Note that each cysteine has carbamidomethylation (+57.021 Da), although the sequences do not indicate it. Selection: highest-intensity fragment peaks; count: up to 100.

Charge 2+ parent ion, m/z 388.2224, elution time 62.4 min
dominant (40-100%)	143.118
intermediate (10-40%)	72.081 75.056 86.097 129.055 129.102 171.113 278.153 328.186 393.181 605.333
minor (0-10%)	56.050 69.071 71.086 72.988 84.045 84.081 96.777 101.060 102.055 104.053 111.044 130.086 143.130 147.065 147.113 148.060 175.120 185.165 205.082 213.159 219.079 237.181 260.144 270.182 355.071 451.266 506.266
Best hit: GIVLDMK
Match confidence: near certain
PTMs: none; Monoisotopic mass: 774.4310 Da; Precursor error: -0.9 ppm; Explained intensity: 82%; Cleavages seen: 5 of 6; Order taken from the database: G1-I2
Matched peaks:
72.08	imm V
84.08	imm K-17
86.10	imm L/I
104.05	imm M
129.10	y1-18
130.09	y1-17
143.12	a2
147.11	y1
171.11	b2
185.17	internal IV-28
213.16	internal IV
260.14	y2-18
270.18	b3
278.15	y2
328.19	internal VLD
393.18	y3
506.27	y4
605.33	y5

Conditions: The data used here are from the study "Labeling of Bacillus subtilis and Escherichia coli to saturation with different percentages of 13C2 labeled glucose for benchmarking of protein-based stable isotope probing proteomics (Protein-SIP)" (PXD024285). The study's record names Escherichia coli and Bacillus subtilis subsp. subtilis 6051-HGW. Cell pellets lysed in SDS/DTT buffer at 95 °C, FASP tryptic digestion; 400-800 ng peptides on C18 precolumn and 50 cm PepMap C18 column, 140 min gradient, Q Exactive Plus, MS1 resolution 70,000, data-dependent MS/MS. Recorded for this sample: strain: ATCC 6051; material: cells; medium: Bacillus minimal medium with glucose; treatment: glucose-2-13C labeling; dose: 0% 13C2 glucose (natural abundance). Digestion was done with trypsin. Instrument and fragmentation method: Q Exactive Plus, HCD.